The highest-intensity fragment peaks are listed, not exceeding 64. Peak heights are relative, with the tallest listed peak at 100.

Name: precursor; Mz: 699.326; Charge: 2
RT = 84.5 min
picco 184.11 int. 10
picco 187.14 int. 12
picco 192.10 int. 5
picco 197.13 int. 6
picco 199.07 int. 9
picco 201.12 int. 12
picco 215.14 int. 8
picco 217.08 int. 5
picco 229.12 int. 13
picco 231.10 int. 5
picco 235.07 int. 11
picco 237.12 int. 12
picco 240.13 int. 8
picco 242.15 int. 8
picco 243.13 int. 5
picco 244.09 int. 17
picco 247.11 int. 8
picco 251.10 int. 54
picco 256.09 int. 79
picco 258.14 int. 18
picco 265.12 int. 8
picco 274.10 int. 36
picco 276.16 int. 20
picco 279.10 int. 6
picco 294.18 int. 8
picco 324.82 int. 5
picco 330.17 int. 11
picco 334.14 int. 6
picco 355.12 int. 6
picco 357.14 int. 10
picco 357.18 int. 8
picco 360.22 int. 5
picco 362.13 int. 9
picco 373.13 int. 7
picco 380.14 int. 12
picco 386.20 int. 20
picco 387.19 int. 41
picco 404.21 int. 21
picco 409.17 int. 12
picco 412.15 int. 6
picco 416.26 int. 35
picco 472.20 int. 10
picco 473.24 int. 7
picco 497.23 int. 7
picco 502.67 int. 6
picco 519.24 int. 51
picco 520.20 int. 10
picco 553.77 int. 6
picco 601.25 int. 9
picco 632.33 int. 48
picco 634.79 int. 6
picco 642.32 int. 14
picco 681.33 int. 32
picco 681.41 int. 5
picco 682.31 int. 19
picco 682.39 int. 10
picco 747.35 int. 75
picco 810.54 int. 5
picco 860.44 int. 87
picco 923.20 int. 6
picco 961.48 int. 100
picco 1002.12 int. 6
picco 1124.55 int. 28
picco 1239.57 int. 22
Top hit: GTDYTLDIDQEK (confidence 99%)
Mods: none
Molecular formula: C59H92N14O25
Share of listed intensity explained: 77%
Cleavages seen: 9 of 11
Protein: Oxaloacetate decarboxylase, alpha subunit (oadA, Q8KE56)
Location: 263-274
Fragment assignments:
- TL-CO internal, 187.14
- TL-H2O internal, 197.13
- TD-H2O internal, 199.07
- LD-CO internal, 201.12
- TL internal, 215.14
- TD internal, 217.08
- LD internal, 229.12
- YT-CO internal, 237.12
- DQ internal, 244.09
- YT-H2O internal, 247.11
- DY-CO internal, 251.10
- b3-H2O, 256.09
- y2-H2O, 258.14
- YT internal, 265.12
- b3, 274.10
- y2, 276.16
- DY internal, 279.10
- TLD internal, 330.17
- DQE-H2O internal, 355.12
- IDQ internal, 357.18
- TDY-H2O internal, 362.13
- DQE internal, 373.13
- TDY internal, 380.14
- y3-H2O, 386.20
- y3-NH3, 387.19
- y3, 404.21
- DIDQ internal, 472.20
- y4, 519.24
- b5-H2O, 520.20
- y9-H2O²⁺, 553.77
- y5, 632.33
- y6, 747.35
- y7, 860.44
- y8, 961.48
- y9, 1124.55
- y10, 1239.57

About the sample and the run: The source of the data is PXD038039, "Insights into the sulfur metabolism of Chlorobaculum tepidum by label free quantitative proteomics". Sample: Chlorobaculum tepidum TLS. Sample details: material: whole cell lysate; time: 40 hours post incubation. The digesting enzyme was trypsin. Precursors were fragmented using HCD.